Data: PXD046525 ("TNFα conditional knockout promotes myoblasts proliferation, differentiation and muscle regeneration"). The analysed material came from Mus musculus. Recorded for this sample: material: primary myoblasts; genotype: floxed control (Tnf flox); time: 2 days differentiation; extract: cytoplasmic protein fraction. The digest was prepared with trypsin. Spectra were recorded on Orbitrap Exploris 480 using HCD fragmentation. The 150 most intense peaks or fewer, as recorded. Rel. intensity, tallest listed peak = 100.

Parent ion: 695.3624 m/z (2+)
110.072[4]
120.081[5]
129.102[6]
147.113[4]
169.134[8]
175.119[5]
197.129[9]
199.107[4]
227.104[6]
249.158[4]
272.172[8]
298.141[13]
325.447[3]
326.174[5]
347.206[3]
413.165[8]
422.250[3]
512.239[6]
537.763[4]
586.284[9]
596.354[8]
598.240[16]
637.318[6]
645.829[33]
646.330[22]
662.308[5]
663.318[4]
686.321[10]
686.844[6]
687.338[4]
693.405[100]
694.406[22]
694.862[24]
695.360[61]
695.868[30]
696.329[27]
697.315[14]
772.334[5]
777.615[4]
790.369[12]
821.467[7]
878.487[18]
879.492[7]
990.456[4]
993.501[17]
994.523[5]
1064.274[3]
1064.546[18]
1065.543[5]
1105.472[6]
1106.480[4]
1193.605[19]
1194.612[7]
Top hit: VPEAN(+0.98)GQPPVQPR [confident]
Modifications: deamidation on N5
Molecular formula: C60H96N18O20
Theoretical neutral mass: 1388.7048 Da
Matched intensity: 73%
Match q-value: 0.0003
From protein: Solute carrier family 38 member 10 (Slc38a10, Q5I012)
Neutral mass: 1388.710 Da
What each peak is:
693.405: y6
695.360: precursor++
645.829: y12++
695.868: precursor++ M+1
646.330: y12++ M+1
694.406: y6 M+1
1193.605: y11
1064.546: y10
878.487: y8
993.501: y9
697.315: b7
298.141: int(PEA)
197.129: b2
413.165: int(PEAN(+0.98))
169.134: a2
272.172: y2
596.354: y5
1194.612: y11 M+1
821.467: y7
879.492: y8 M+1
637.318: y12-NH3++
512.239: b5
227.104: int(PE)
686.844: precursor-NH3++
326.174: b3
1065.543: y10 M+1
175.119: y1
199.107: int(PE-CO)
347.206: y6++